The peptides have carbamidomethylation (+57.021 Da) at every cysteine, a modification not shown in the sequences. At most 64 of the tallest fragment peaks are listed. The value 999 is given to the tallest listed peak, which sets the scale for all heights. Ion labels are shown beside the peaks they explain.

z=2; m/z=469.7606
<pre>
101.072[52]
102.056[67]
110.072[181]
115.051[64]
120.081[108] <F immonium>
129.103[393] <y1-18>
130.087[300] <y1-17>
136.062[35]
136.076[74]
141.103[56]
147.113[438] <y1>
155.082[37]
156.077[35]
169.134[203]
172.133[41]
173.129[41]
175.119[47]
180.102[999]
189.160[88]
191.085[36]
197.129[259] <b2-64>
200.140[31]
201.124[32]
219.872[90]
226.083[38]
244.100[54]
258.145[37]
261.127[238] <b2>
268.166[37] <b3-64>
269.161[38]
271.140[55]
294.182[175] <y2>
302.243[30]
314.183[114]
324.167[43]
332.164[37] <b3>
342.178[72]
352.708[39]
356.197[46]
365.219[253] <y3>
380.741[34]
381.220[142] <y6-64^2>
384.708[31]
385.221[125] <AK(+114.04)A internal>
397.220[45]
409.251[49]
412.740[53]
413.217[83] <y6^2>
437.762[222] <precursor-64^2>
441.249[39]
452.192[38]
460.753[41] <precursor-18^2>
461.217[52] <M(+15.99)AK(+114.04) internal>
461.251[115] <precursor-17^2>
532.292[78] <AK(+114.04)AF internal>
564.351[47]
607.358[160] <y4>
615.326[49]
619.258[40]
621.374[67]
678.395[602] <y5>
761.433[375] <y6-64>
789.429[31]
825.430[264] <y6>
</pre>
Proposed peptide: IM(+15.99)AK(+114.04)AFK
Match confidence: firm, 99%
Modified residues: oxidation on M2 and a diglycine remnant of ubiquitin on K4 | Elemental formula: C42H71N11O11S | Error: +1.2 ppm | Intensity explained: 58% | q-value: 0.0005 | Source protein: CCR4-NOT transcription complex subunit 11 (CNOT11, Q9UKZ1) | Position in protein: 329-335 | Taxon: Homo sapiens | Stretches of unproven order: none

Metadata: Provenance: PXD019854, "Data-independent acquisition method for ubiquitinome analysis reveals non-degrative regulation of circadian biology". The biological material was derived from Homo sapiens. Sample conditions: strain: U2OS; material: cells; treatment: MG132 (proteasome inhibitor); dose: 10 µM; time: 4 h; medium: DMEM with 10% fetal bovine serum; extract: diGly (K-ε-GG) antibody enrichment; fraction: pool P2. The digest was prepared with trypsin. MS instrument: Q Exactive | fragmentation: HCD.